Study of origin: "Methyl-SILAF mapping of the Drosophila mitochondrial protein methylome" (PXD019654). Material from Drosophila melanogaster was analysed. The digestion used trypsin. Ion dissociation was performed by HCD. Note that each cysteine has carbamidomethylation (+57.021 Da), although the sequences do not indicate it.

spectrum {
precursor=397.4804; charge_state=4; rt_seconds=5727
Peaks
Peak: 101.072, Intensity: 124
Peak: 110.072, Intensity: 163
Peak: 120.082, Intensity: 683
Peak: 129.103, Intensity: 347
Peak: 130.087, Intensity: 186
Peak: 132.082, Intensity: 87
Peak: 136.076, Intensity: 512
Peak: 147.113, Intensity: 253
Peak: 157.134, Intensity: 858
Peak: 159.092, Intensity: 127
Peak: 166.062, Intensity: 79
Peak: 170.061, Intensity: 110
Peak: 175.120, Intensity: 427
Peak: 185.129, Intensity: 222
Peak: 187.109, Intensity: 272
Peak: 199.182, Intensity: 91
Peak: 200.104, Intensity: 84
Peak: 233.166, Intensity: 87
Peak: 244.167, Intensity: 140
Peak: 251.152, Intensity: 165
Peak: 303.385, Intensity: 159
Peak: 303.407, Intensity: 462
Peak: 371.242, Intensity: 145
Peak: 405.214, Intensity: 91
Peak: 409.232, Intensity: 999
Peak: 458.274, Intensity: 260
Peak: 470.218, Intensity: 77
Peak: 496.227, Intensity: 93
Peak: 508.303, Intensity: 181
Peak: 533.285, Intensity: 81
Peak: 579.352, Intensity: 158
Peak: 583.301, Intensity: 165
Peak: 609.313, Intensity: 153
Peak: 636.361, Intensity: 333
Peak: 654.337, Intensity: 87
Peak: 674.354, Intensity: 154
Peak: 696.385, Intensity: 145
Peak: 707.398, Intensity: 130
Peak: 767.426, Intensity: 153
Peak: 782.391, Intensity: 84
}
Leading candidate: ALIGHFQIAQVPHR
How sure: firm, 99%
PTMs: none
Calculated mass: 1585.8841 Da
Error: +5.3 ppm
Share of listed intensity explained: 49%
Bonds covered: 7 of 13
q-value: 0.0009
Annotated peaks:
mz,ion
101.072,imm(Q)
110.072,imm(H)
120.082,imm(F)
157.134,a2+
175.120,y1+
185.129,b2+
200.104,int AQ
409.232,y3+
470.218,int GHFQ
508.303,y4+
636.361,y5+
707.398,y6+
767.426,b7+